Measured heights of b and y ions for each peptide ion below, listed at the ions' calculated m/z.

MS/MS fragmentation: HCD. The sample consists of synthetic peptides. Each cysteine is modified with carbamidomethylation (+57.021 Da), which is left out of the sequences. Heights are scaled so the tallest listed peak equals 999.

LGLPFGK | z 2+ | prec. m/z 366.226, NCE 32
147.113 100 y1
171.113 149 b2
204.134 310 y2
224.631 114 y4²⁺
351.203 250 y3
448.255 999 y4
561.340 85 y5
618.361 243 y6

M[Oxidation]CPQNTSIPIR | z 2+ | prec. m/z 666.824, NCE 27
175.119 96 y1
308.073 481 b2
385.256 522 y3
498.340 38 y4
513.291 400 y9²⁺
585.372 71 y5
593.306 42 y10²⁺
686.420 90 y6
800.462 151 y7
928.521 40 y8
948.391 44 b8
1025.574 999 y9

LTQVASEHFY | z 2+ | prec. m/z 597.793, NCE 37
182.081 133 y1
215.139 352 b2
329.150 367 y2
341.645 15 y5²⁺
343.198 170 b3
442.266 38 b4
466.208 999 y3
595.251 135 y4
682.283 313 y5
753.320 492 y6
852.389 235 y7
980.447 31 y8
1081.495 42 y9

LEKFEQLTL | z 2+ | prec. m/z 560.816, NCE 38
132.102 520 y1
233.150 999 y2
243.134 318 b2
388.203 53 b6²⁺
518.297 238 b4
647.340 223 b5
775.398 388 b6
878.498 53 y7
888.483 78 b7
989.530 27 b8
1007.541 19 y8

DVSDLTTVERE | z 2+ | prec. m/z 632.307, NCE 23
148.060 69 y1
215.103 678 b2
302.135 172 b3
304.162 146 y2
367.688 5 y6²⁺
417.162 343 b4
424.230 30 y7²⁺
433.204 335 y3
525.259 172 y9²⁺
530.246 301 b5
532.273 253 y4
558.780 72 b10²⁺
574.793 18 y10²⁺
631.293 168 b6
633.320 600 y5
732.341 34 b7
734.368 999 y6
831.409 22 b8
847.452 259 y7
960.452 14 b9
962.479 228 y8
1049.511 804 y9
1116.553 18 b10

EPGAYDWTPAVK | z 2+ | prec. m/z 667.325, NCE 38
147.113 174 y1
227.103 18 b2
246.181 231 y2
284.124 6 b3
317.218 88 y3
351.203 6 y6²⁺
355.161 5 b4
414.271 999 y4
515.319 140 y5
602.803 7 y11²⁺
701.398 109 y6
816.425 148 y7
979.488 73 y8
1050.526 14 y9
1107.547 38 y10

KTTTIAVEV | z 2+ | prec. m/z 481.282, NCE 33
118.086 894 y1
230.150 41 b2
247.129 174 y2
308.687 54 b6²⁺
331.198 48 b3
432.245 97 b4
545.329 380 b5
616.366 999 b6
715.435 621 b7
844.477 242 b8

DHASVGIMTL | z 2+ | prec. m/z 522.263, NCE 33
132.102 471 y1
233.150 759 y2
253.093 369 b2
324.130 188 b3
364.190 35 y3
411.162 199 b4
456.716 44 b9²⁺
510.231 117 b5
567.252 865 b6
680.336 999 b7
811.377 239 b8
912.424 41 b9

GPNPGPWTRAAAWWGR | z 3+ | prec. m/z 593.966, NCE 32
155.081 75 b2
175.119 37 y1
232.140 7 y2
269.124 38 b3
302.653 4 y4²⁺
366.177 6 b4
418.220 17 y3
423.199 6 b5
487.259 9 y8²⁺
537.783 13 y9²⁺
604.299 15 y4
630.823 17 y10²⁺
679.349 132 y11²⁺
707.860 168 y12²⁺
746.373 10 y6
756.386 999 y13²⁺
813.408 210 y14²⁺
817.410 11 y7

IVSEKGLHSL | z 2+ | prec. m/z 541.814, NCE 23
132.102 192 y1
213.160 397 b2
219.134 130 y2
300.192 145 b3
356.193 95 y3
432.751 264 b8²⁺
435.738 379 y8²⁺
476.267 351 b9²⁺
485.272 401 y9²⁺
526.298 108 y5
783.436 110 y7
864.494 164 b8
870.468 999 y8
969.536 95 y9

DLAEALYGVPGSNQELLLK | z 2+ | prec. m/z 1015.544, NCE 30
147.113 39 y1
229.118 60 b2
260.197 24 y2
300.155 79 b3
373.281 20 y3
429.198 73 b4
486.365 30 y4
500.235 192 b5
613.319 136 b6
776.383 45 b7
833.404 93 b8
932.472 30 b9
1001.563 30 y9
1098.615 999 y10
1197.684 46 y11
1254.705 241 y12
1417.769 169 y13
1530.853 32 y14